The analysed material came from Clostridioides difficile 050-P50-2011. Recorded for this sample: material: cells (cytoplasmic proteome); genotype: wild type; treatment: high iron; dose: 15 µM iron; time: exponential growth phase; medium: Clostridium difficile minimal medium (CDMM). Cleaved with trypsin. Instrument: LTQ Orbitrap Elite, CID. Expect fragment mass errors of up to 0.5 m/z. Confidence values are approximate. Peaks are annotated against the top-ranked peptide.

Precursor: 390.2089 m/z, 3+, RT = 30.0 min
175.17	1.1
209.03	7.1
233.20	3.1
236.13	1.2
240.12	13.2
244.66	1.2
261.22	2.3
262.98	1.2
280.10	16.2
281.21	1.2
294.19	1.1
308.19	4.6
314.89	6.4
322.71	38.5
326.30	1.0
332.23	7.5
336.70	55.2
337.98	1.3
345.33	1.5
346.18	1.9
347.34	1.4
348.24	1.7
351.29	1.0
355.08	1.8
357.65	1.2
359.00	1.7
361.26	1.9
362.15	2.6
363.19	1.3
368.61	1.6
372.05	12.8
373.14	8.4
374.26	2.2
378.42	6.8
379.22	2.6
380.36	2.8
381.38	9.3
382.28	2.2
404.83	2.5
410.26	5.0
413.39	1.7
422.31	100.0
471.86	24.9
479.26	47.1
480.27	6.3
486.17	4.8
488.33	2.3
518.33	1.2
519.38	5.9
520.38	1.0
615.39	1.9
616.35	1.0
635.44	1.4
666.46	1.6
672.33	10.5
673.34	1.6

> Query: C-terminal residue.
Lysine [K].

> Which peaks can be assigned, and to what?
261.22: y2+ +NK
332.23: y3+ +A
479.26: y4+ +F
240.12: y4++
422.31: y8++
471.86: y9++ +V
209.03: b2-H2O+
308.19: b3-H2O+
672.33: b7-H2O+
336.70: b7-H2O++
480.27: y4+ 13C
673.34: b7-H2O+ 13C

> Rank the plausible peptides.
{"EPVAHGVFANK": "secure"}

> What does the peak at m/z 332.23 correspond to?
The signal at m/z 332.23 corresponds to y3+, namely the last 3 residues (ANK), charge 1+.

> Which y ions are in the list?
y2, y3, y4, y8 and y9.

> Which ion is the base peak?
Peak at m/z 422.31, assigned y8++: the last 8 residues (AHGVFANK), charge 2+.